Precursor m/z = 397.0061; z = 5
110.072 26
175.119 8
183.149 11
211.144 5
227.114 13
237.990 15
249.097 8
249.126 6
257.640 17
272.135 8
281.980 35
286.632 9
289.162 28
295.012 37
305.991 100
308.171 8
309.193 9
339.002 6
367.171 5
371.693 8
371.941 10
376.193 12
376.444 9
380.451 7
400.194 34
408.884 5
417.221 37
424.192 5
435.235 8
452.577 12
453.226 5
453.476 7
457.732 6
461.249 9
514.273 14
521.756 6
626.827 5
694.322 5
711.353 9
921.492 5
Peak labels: 175.119: y1, 289.162: y2, 417.221: y3, 514.273: y4, 257.640: y4 2+, 367.171: b3, 424.192: b4, 453.226: b9 2+, 521.756: b10 2+, 626.827: b12 2+, 272.135: y2-NH3, 400.194: y3-NH3, 249.126: y4-NH3 2+, 711.353: y6-H2O, 921.492: y8-H2O, 461.249: y8-H2O 2+, 435.235: int. PTVH, 110.072: imm(H)
Top hit: TQHGPSPTVHPIQSPQNR
Match confidence: very high
Mods: none
Chemical formula: C84H133N29O27
Precursor error: +0.8 ppm
Explained intensity: 41%
Backbone bonds with an ion: 9 of 17
Neutral mass: 1979.994 Da
Order not fixed by the main ion series: T1-H3, P5-V9, P11-I12, Q13-S14

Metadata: Sample from Homo sapiens. Proteins were digested with trypsin. Fragmentation by HCD.